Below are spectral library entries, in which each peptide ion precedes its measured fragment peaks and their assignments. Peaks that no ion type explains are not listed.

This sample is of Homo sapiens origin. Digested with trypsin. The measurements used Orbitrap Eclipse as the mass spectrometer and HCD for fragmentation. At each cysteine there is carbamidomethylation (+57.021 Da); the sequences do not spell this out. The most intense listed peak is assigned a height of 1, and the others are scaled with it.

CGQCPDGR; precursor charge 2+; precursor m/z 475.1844
[133.042,0.33] <a1>
[158.092,0.06] <y1-NH3>
[175.118,0.15] <y1>
[186.087,0.08] <GQ internal>
[190.064,0.10] <a2>
[213.085,0.04] <PD internal>
[215.113,0.05] <y2-NH3>
[218.059,0.28] <b2>
[222.614,0.06] <y4^2>
[232.140,1.00] <y2>
[289.098,0.04] <QC internal>
[328.107,0.05] <b3-H2O>
[329.091,0.19] <b3-NH3>
[346.118,0.40] <b3>
[347.168,0.06] <y3>
[357.654,0.08] <y6-H2O^2>
[366.659,0.04] <y6^2>
[373.119,0.03] <CPD internal>
[427.193,0.10] <y4-NH3>
[444.219,0.96] <y4>
[466.178,0.13] <parent-H2O^2>
[466.675,0.17] <parent-NH3^2>
[478.152,0.03] <a4>
[489.122,0.04] <b4-NH3>
[506.149,0.09] <b4>
[587.223,0.08] <y5-NH3>
[604.250,0.67] <y5>
[714.294,0.04] <y6-H2O>
[715.281,0.16] <y6-NH3>
[732.305,0.22] <y6>
[772.296,0.07] <y7-NH3>
[789.326,0.33] <y7>
Conf.: 99%